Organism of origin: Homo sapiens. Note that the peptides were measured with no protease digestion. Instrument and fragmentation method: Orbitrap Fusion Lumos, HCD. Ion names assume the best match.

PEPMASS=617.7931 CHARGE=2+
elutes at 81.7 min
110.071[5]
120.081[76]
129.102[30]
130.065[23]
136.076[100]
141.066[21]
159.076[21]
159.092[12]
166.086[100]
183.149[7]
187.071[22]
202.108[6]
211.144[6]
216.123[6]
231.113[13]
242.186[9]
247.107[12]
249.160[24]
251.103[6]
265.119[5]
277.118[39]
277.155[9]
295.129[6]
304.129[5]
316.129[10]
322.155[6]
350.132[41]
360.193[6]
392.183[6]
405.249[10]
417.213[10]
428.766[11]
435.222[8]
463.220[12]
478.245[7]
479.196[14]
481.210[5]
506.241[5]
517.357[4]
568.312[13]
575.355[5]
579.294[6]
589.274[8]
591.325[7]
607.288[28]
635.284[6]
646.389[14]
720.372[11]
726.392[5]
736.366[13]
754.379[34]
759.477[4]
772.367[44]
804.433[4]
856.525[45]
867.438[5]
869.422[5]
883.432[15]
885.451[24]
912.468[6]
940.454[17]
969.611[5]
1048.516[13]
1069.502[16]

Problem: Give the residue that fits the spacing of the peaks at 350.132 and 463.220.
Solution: A difference of 113.088 is observed; it matches leucine or isoleucine (L/I), residue mass 113.084.

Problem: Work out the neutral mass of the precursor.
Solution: (m/z − 1.00728) × 2 = 1233.572 Da.

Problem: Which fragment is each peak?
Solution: {"120.08": "F immonium", "136.08": "Y immonium", "159.08": "a2", "159.09": "W immonium", "166.09": "y1", "187.07": "b2", "242.19": "int. IK", "249.16": "int. YI-CO", "277.12": "y2-H2O", "277.16": "int. YI", "295.13": "y2", "316.13": "int. WE", "350.13": "b3", "392.18": "int. DYI", "405.25": "int. YIK", "435.22": "a4", "463.22": "b4", "478.25": "int. KYW", "479.20": "int. YWE", "481.21": "y3", "568.31": "int. YIKY", "591.33": "int. IKYW", "607.29": "int. KYWE", "736.37": "b6-H2O", "754.38": "b6", "772.37": "y5", "867.44": "y6-H2O", "885.45": "y6", "912.47": "a7", "940.45": "b7", "1048.52": "y7", "1069.50": "b8"}

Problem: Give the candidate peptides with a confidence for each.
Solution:
* ADYIKYWEF | 99%

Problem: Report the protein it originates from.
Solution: Probable helicase senataxin (SETX, Q7Z333), residues 1782 to 1790.

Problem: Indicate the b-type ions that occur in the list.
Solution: b2, b3, b4, b6, b7 and b8.